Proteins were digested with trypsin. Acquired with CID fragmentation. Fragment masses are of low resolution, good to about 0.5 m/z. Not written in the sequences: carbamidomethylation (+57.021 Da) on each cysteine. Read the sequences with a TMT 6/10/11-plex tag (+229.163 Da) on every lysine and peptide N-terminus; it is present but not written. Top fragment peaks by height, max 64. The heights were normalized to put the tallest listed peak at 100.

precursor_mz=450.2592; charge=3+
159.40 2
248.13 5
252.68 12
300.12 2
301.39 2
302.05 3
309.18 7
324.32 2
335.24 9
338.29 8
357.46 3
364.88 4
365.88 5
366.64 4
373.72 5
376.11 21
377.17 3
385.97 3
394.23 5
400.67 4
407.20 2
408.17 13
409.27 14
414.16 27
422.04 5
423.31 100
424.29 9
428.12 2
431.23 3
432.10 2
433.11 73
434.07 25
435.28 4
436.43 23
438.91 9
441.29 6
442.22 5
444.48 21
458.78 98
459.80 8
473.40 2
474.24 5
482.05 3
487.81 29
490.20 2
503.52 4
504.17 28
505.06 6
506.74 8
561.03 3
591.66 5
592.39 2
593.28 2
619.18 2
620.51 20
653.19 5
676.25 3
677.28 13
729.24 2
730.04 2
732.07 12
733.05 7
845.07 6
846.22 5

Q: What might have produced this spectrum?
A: DWSNLAGK 99%

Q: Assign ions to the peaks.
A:
252.68  y3(2+)
309.18  y4(2+)
376.11  y1
377.17  y1 iso1
414.16  b5-H2O(2+)
423.31  b5(2+)
433.11  y2
434.07  y2 iso1
444.48  precursor-H2O(3+)
458.78  b6(2+)
504.17  y3
505.06  y3 iso1
732.07  b4